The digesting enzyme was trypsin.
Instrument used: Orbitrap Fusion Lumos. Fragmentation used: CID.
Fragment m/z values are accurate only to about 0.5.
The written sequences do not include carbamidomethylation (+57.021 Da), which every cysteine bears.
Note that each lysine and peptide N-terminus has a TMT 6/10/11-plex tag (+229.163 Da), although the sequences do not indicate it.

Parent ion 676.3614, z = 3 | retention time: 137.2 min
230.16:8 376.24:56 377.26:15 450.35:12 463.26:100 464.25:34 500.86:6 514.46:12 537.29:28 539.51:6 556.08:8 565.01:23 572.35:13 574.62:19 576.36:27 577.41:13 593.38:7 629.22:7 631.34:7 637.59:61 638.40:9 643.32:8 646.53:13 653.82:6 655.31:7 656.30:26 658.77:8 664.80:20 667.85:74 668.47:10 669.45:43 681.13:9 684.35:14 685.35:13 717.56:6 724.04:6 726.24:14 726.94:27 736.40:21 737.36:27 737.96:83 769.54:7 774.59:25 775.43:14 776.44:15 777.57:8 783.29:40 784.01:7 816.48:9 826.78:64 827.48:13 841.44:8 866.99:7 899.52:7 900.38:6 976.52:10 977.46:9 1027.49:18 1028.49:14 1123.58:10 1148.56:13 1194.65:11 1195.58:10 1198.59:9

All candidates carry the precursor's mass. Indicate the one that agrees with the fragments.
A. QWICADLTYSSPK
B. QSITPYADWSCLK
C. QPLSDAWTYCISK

Option: C; peptide: QPLSDAWTYCISK.

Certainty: almost certain
Assignments: y1+ at 376.24, y1+ M+1 at 377.26, y5++ at 450.35, y2+ at 463.26, y2+ M+1 at 464.25, y6++ at 500.86, b7++ at 514.46, b8++ at 565.01, y3+ at 576.36, y3+ M+1 at 577.41, y8++ at 629.22, b9-H2O++ at 637.59, b9++ at 646.53, b4+ at 655.31, b10-H2O++ at 717.56, b10++ at 726.24, y4+ at 736.40, b11++ at 783.29, b12++ at 826.78, b6+ at 841.44, y5+ at 899.52, b7+ at 1027.49, b7+ M+1 at 1028.49